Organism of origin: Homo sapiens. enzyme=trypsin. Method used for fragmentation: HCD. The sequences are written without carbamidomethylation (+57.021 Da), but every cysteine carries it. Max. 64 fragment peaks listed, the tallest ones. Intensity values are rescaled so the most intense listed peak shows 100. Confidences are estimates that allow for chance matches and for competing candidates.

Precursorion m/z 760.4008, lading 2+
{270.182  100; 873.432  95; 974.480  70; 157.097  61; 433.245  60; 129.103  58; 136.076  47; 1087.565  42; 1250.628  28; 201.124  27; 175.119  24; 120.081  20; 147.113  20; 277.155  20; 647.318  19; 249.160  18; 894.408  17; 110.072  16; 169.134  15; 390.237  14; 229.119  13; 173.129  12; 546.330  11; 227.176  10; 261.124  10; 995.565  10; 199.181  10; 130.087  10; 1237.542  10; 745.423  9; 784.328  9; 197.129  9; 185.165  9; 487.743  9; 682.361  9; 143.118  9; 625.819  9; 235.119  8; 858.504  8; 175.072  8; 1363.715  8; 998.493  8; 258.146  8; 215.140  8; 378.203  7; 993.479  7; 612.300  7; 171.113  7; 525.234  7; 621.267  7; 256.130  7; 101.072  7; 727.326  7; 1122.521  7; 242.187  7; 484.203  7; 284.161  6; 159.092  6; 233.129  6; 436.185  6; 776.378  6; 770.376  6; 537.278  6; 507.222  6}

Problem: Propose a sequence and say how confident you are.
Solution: (+43.01)-ILYLTPEQEKDK (confidence 99%)

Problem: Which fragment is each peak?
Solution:
y1 147.113
y3 390.237
y6 776.378
y7 873.432
y8 974.480
y8(2+) 487.743
y9 1087.565
y10 1250.628
y10(2+) 625.819
y11 1363.715
y11(2+) 682.361
b1 157.097
b2 270.182
b3 433.245
b4 546.330
y1-17 130.087
a1 129.103
a2 242.187
internal-LT-18 197.129
internal-LT 215.140
internal-LY-28 249.160
internal-EK 258.146
internal-LY 277.155
internal-YLT 378.203
internal-PEQE 484.203
internal-PEQEK 612.300
internal-PEQEKD 727.326
Imm-Q 101.072
Imm-Y 136.076